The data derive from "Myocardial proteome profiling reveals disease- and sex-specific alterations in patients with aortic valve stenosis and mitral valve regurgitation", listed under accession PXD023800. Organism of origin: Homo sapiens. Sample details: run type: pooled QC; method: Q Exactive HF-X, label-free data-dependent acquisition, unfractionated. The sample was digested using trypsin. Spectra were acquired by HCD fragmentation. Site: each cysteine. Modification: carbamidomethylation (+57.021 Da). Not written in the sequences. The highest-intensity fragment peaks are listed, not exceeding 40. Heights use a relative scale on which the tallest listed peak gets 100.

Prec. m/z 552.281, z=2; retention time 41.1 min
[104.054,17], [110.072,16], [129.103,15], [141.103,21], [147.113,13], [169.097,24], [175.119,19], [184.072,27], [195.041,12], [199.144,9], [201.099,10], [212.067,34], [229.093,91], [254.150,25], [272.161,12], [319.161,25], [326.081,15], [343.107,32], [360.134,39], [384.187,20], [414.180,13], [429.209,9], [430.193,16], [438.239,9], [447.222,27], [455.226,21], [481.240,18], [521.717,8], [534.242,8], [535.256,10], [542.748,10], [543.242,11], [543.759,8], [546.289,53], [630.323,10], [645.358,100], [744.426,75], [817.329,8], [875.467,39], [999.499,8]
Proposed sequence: NNMVVVQGDK
Est. probability: 0.99
PTMs: none
Chemical formula: C45H78N14O16S
Calculated mass: 1102.5441 Da
Intensity explained: 66%
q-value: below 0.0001
Protein match: Titin (TTN, Q8WZ42)
Neutral mass: 1102.547 Da
Order not fixed by the main ion series: G8-D9
Peak labels: 104.054 (immonium M); 129.103 (y1-18); 147.113 (y1); 199.144 (int(VV)); 201.099 (a2); 212.067 (b2-17); 229.093 (b2); 319.161 (y3); 343.107 (b3-17); 360.134 (b3); 429.209 (y4-18); 430.193 (y4-17); 438.239 (y8(2+)); 447.222 (y4); 546.289 (y5); 645.358 (y6); 744.426 (y7); 875.467 (y8)